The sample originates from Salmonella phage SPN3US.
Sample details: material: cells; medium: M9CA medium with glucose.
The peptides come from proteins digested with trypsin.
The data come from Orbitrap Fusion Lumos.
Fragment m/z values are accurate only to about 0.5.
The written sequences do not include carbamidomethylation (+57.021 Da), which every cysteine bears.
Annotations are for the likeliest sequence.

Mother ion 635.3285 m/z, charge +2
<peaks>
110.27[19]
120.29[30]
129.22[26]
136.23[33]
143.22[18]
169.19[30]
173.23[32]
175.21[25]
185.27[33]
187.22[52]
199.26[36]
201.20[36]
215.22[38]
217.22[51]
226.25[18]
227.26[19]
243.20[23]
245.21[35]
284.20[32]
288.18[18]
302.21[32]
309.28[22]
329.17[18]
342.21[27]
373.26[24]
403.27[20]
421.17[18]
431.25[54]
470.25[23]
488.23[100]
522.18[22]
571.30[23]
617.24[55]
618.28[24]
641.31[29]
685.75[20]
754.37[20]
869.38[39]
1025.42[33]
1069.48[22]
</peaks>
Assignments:
120.29	immonium F
173.23	a2+
175.21	y1+
201.20	b2+
288.18	b3+
373.26	a4+
641.31	y5+
754.37	y6+
869.38	y7+
1069.48	y9+
Peptide matches:
* AESIDIAFFTR (confidence 0.99)
PTMs: none; Chemical formula: C58H88N14O18; Calculated mass: 1268.6401 Da; Mass error: +1.8 ppm; Intensity explained: 22%; Backbone bonds with an ion: 6 of 10